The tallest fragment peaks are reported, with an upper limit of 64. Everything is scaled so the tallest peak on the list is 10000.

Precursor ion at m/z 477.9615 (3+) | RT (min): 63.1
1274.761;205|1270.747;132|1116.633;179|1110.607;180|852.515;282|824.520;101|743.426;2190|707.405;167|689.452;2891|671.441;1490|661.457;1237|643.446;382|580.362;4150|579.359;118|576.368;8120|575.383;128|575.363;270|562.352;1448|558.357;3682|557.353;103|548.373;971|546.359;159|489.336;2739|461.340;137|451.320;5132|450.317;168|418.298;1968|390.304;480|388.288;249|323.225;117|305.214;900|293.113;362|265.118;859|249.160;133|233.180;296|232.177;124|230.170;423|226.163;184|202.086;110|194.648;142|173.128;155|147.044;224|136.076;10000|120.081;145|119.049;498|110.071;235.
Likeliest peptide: (+304.21)-LASIYEK(+304.21), probability 50% / (+304.21)-LASLYEK(+304.21), probability 50%
These differ only by I and L, which have the same mass.
Marked peaks for the leading candidate:
| m/z | ion |
|---|---|
| 451.320 | y1 |
| 226.163 | y1^2 |
| 580.362 | y2 |
| 743.426 | y3 |
| 418.298 | b1 |
| 489.336 | b2 |
| 576.368 | b3 |
| 689.452 | b4 |
| 852.515 | b5 |
| 562.352 | y2-H2O |
| 558.357 | b3-H2O |
| 671.441 | b4-H2O |
| 390.304 | a1 |
| 461.340 | a2 |
| 548.373 | a3 |
| 661.457 | a4 |
| 824.520 | a5 |
| 265.118 | internal YE-CO |
| 293.113 | internal YE |
| 136.076 | imm Y |
| 305.214 | tag ion |

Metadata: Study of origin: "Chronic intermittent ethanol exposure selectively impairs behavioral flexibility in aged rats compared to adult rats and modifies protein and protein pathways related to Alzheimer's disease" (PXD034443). Source organism: Rattus norvegicus. Conditions of this sample: material: hippocampus; time: aged (70 weeks old at start); tmt mix: ethanol gavage and water gavage rats; fraction: 12. Proteolytic enzyme: trypsin. Analysis was carried out on Q Exactive HF.